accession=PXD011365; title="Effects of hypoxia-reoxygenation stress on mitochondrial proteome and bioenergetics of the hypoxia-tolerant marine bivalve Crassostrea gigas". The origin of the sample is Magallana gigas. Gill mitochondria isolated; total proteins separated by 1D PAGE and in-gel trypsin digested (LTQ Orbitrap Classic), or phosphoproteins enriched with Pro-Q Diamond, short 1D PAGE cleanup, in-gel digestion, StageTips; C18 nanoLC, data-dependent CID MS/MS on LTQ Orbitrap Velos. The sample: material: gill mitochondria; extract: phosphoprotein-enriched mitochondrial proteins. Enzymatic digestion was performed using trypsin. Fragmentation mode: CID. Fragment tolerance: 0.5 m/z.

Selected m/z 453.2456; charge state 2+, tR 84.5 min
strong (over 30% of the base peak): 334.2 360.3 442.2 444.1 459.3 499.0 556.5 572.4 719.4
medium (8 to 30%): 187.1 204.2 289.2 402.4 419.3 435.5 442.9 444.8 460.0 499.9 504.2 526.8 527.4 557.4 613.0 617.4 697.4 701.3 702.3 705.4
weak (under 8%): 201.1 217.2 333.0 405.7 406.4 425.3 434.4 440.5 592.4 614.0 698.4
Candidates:
1. DAFLGLNR [99%]
Formula: C40H64N12O12
Error: -0.0 ppm
Intensity explained: 56%
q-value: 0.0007
Stretches of unproven order: D1-A2, N7-R8
Peaks accounted for:
187.1: b2
289.2: y2
334.2: b3
360.3: y6²⁺
402.4: y3
419.3: a4
444.1: prec-H2O²⁺
459.3: y4
504.2: b5
572.4: y5
617.4: b6
719.4: y6